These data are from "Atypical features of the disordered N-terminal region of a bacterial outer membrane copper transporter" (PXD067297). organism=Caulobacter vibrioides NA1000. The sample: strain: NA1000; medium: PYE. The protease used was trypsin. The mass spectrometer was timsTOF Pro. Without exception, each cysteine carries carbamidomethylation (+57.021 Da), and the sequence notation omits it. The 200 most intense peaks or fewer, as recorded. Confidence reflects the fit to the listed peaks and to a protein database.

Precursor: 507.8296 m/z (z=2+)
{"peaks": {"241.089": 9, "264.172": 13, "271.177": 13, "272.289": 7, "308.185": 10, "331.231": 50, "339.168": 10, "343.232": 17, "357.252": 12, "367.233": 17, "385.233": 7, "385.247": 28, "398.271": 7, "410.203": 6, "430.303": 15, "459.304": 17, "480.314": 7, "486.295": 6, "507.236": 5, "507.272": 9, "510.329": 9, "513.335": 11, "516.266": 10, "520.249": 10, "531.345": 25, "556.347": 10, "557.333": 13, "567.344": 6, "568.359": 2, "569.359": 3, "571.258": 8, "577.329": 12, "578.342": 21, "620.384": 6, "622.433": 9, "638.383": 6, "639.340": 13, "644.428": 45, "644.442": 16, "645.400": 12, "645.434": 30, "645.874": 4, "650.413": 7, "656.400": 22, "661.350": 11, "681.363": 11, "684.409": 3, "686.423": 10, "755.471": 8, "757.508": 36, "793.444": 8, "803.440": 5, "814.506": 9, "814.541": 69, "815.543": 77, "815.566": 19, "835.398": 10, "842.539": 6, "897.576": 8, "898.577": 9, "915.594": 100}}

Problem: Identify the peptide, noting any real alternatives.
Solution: VTGLLTVAIK, probability 99%

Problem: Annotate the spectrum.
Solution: 331.231 y3, 430.303 y4, 531.345 y5, 644.428 y6, 757.508 y7, 814.541 y8, 915.594 y9, 755.471 b8, 513.335 y5-18, 897.576 y9-18, 898.577 y9-17, 567.344 b6-18, 645.434 y6 isotope

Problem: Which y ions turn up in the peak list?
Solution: y3, y4, y5, y6, y7, y8 and y9.